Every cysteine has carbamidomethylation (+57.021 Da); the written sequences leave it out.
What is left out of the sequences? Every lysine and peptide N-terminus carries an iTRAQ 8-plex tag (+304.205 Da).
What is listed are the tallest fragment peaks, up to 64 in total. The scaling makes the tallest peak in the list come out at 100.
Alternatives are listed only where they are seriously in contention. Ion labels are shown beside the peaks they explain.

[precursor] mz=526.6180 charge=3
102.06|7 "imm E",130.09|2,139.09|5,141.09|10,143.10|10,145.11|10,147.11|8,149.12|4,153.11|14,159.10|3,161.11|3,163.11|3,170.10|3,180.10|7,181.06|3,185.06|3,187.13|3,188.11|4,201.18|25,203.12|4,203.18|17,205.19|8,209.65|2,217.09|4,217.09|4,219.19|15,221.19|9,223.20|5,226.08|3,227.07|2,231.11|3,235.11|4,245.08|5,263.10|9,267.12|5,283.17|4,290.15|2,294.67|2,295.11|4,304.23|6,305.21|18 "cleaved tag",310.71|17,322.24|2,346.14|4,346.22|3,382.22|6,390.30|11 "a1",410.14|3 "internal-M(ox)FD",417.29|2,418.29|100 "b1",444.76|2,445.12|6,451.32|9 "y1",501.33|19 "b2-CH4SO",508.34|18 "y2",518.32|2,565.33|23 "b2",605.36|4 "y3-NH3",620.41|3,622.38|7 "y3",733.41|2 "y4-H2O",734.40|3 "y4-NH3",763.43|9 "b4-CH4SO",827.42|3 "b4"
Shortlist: {"LM(ox)FDENGK": 0.99}
Mods: oxidation on M2; Molecular formula: C55[13C]14H112N16[15N]2O21S; Theoretical neutral mass: 1576.8381 Da; Error: -3.7 ppm; Intensity explained: 46%; Backbone bonds with an ion: 6 of 7; Residues the ladder does not order: F3-D4

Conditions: Sample from Rattus rattus. Recorded for this sample: material: INS-1E insulinoma cells; strain: INS-1E. Proteins were digested with trypsin. Instrument: LTQ Orbitrap Velos (fragmentation by HCD).